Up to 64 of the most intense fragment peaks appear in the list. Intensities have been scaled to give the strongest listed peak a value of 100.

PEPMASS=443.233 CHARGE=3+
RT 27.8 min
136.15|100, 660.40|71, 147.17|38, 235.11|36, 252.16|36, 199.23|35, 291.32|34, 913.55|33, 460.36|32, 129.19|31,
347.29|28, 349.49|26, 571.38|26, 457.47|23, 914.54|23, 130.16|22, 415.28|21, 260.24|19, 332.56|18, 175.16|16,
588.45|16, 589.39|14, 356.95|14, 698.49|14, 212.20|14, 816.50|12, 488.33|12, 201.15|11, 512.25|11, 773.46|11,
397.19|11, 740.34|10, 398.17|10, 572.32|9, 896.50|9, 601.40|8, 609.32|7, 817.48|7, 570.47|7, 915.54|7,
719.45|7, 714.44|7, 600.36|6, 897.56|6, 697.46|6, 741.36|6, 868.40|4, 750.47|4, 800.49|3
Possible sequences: {"YNHPPMQLSLK": 0.99}
Formula: C60H94N16O16S | Monoisotopic mass: 1326.6754 Da | Intensity explained: 53% | Protein match: DENN domain-containing protein 2B (Dennd2b, Q924W7)
Labelled peaks: y1-H2O = 129.19, Y immonium = 136.15, y1 = 147.17, y2 = 260.24, y3 = 347.29, b3-H2O = 397.19, b3 = 415.28, y8²⁺ = 457.47, y4 = 460.36, b4 = 512.25, y5-H2O = 570.47, y5-NH3 = 571.38, y5-NH3+i = 572.32, y5 = 588.45, b5 = 609.32, y6 = 719.45, b6 = 740.34, b6+i = 741.36, y7 = 816.50, y7+i = 817.48, b7 = 868.40, y8-NH3 = 896.50, y8-NH3+i = 897.56, y8 = 913.55, y8+i = 914.54

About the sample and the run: Sample source (organism): Mus musculus. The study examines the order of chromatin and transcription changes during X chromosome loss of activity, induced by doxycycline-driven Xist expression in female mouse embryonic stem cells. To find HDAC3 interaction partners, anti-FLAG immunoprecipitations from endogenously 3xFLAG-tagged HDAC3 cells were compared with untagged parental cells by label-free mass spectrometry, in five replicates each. The enzyme used for digestion was trypsin. Mass spectrometer: Orbitrap Fusion. Fragmentation method: HCD. Low-resolution MS/MS; allow 0.5 m/z on fragment masses.